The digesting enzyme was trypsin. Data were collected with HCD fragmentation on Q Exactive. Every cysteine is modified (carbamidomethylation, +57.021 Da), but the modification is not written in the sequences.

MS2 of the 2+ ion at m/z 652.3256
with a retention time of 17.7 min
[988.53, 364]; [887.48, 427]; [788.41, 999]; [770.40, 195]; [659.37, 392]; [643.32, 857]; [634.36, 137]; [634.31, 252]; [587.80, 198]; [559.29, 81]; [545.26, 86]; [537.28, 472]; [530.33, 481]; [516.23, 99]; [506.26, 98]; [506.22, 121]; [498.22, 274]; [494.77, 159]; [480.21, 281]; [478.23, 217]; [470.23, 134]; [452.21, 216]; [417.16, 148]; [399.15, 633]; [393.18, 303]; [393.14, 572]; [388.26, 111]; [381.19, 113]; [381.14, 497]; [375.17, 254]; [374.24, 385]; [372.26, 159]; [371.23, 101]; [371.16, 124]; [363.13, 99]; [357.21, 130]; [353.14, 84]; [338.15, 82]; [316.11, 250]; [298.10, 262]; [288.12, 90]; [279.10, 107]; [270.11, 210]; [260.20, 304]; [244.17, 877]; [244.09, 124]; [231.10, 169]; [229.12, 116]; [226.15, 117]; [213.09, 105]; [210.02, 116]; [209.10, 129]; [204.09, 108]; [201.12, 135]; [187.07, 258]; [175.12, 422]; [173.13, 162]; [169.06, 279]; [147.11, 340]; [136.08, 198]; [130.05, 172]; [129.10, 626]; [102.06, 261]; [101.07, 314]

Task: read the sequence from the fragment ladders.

The precursor's neutral mass is 1302.637 Da, given m/z 652.3256 and charge 2+.

The y series goes from the C-terminus, and its starting value is water plus a proton (19.018):
y1 147.11: +128.09 = K
y2 244.17: +97.06 = P
y3 372.26: +128.09 = K
y5 530.33: +158.07 = a gap (could be A + S, or G + T, in either order)
y6 659.37: +129.04 = E
y7 788.41: +129.04 = E
y8 887.48: +99.07 = V
y9 988.53: +101.05 = T
Last y ion to MH+: 315.11 = a gap (could be E + W, in either order)

Starting from a proton (1.007), the b series reads from the N-terminus:
b ion 187.07: +186.06 = a gap (could be W, or A + D, or E + G, in either order)
b ion 316.11: +129.04 = E
b ion 417.16: +101.05 = T
b ion 516.23: +99.07 = V

These singly charged ions give only part of the sequence: <186.06>ETVEE<158.07>KPK.

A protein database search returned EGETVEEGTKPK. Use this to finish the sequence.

EG accounts for the 186.06 gap (calc. 186.064).
GT accounts for the 158.07 gap (calc. 158.069).
Peptide mass: 1302.630 Da (calculated).

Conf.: very high, 99%
Annotation:
102.06	a1
129.10	y1-H2O
147.11	y1
169.06	b2-H2O
173.13	int(TV-CO)
187.07	b2
201.12	int(TV)
213.09	int(ET-H2O)
226.15	y2-H2O
229.12	int(VE)
231.10	int(ET)
244.17	y2
288.12	a3
298.10	b3-H2O
316.11	b3
372.26	y3
399.15	b4-H2O
417.16	b4
494.77	y9++
498.22	b5-H2O
516.23	b5
530.33	y5
559.29	y10++
587.80	y11++
643.32	precursor-H2O++
659.37	y6
770.40	y7-H2O
788.41	y7
887.48	y8
988.53	y9